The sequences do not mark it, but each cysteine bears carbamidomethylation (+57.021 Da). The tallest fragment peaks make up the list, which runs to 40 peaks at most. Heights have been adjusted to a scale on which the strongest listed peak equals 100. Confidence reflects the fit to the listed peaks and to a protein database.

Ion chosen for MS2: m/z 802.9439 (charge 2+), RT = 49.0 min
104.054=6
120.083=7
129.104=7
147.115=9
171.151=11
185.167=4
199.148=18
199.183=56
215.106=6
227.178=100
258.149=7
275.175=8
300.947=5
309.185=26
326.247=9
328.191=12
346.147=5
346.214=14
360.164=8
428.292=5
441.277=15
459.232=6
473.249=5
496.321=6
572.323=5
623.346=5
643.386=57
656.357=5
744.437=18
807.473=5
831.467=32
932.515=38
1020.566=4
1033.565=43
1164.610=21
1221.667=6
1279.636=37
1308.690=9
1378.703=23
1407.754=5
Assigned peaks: 147.115 (y1 +K), 275.175 (y2 +Q), 346.214 (y3 +A), 643.386 (y6 +PSL), 744.437 (y7 +T), 831.467 (y8 +S), 932.515 (y9 +T), 1033.565 (y10 +T), 1164.610 (y11 +M), 1279.636 (y12 +D), 1378.703 (y13 +V), 227.178 (b2 +IL), 326.247 (b3 +V), 441.277 (b4 +D), 572.323 (b5 +M), 129.104 (y1-H2O), 258.149 (y2-NH3), 199.183 (a2), 215.106 (int VD), 328.191 (int LVD), 346.147 (int VDM), 459.232 (int LVDM), 104.054 (Imm-M)
ID: ILVDMTTSTPSLAQK
Conf.: 99%
PTMs: none; Calculated monoisotopic mass: 1603.8491 Da; Precursor mass error: +15.0 ppm; Backbone bonds with an ion: 11 of 14; Source protein: NAD(P)-dependent oxidoreductase (RAK27_07420, A0AAW9K541); Protein positions: 92-106; Order not shown by the fragments: P10-L12

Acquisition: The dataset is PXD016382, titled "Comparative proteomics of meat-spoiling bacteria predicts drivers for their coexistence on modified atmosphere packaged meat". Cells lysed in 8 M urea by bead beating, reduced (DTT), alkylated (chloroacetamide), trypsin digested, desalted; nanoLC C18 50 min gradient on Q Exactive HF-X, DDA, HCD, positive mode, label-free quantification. The sample: material: bacterial cells; medium: meat simulation medium; time: exponential growth phase. Peptides were produced with trypsin as the protease. Peptides were fragmented with HCD and the spectra were recorded on Q Exactive HF-X.